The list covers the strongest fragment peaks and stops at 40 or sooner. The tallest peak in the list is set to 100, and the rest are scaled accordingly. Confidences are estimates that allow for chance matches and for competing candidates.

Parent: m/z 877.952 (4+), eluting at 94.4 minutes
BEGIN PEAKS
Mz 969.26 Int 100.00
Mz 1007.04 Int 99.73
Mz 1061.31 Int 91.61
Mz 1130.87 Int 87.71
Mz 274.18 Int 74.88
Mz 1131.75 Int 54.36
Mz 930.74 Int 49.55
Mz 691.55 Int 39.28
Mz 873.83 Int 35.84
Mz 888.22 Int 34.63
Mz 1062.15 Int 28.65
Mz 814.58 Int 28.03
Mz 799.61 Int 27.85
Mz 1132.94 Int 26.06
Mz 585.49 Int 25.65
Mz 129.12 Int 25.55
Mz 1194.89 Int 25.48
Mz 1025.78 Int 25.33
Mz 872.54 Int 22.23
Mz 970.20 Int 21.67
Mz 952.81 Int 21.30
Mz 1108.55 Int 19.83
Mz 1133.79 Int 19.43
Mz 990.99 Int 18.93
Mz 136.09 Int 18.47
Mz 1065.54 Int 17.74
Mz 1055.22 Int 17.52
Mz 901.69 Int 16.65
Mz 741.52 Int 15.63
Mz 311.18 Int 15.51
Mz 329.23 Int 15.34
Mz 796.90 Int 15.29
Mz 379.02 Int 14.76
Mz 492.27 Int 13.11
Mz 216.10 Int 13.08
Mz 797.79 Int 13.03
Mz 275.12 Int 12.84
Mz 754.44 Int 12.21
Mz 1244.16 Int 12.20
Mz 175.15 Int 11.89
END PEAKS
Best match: LSQYLDSSQVKPLFQFFVPDALNDRNPDVR
Assignment confidence: 99%
Not ruled out: none in contention
Mods: none
Calculated mass: 3507.7787 Da
Explained intensity: 63%
Observed mass: 3507.779 Da
Fragment matches: {"969.26": "y25(3+)", "1061.31": "y27(3+)", "1130.87": "y19(2+)", "274.18": "y2", "930.74": "y24(3+)", "691.55": "y12(2+)", "873.83": "parent-H2O(4+)", "888.22": "y15(2+)", "814.58": "y14(2+)", "585.49": "y10(2+)", "1194.89": "y20(2+)", "1025.78": "y17(2+)", "872.54": "y22(3+)", "136.09": "imm Y", "901.69": "y23(3+)", "311.18": "b3-H2O", "329.23": "b3", "796.90": "y20(3+)", "379.02": "y6(2+)", "492.27": "b4", "754.44": "y19(3+)", "1244.16": "y21(2+)", "175.15": "y1"}

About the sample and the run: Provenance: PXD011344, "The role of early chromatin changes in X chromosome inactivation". Material from Mus musculus was analysed. Conditions of this sample: strain: TX1072 female embryonic stem cell line or derived clone; material: embryonic stem cell nuclear extract; extract: anti-FLAG immunoprecipitation, on-bead digest. Enzymatic digestion was performed using trypsin. Acquisition: HCD on Orbitrap Fusion. Fragment masses are of low resolution, good to about 0.5 m/z.